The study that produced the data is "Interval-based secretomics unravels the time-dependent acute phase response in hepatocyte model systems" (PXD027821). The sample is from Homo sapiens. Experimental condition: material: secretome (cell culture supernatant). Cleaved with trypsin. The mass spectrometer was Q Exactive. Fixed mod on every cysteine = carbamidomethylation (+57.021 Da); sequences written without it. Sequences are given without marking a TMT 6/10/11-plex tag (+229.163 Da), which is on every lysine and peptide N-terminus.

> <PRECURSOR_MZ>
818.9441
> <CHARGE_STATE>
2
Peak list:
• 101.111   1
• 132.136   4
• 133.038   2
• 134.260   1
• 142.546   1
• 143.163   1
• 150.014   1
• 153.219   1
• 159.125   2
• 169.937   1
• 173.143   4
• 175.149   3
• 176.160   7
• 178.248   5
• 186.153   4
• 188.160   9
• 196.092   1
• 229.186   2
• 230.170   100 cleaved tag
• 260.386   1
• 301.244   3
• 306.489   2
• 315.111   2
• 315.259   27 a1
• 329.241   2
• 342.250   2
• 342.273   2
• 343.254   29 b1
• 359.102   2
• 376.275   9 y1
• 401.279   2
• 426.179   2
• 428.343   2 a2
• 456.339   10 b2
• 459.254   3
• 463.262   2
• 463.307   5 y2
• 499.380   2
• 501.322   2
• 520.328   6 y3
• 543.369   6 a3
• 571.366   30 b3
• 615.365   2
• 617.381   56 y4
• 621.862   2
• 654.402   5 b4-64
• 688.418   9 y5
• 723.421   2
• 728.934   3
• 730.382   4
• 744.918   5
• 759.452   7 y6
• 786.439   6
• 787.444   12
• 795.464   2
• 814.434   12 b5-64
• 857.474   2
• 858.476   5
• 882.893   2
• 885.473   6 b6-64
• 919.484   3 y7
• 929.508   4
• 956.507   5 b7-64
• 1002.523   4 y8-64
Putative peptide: ILDM(+15.99)CAAPGSK [near certain]
Modified residues: oxidation on M4; Precursor error: +0.4 ppm; Share of listed intensity explained: 72%; Cleavages seen: 10 of 10; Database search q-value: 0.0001; Protein's organism: Homo sapiens; Observed mass: 1635.874 Da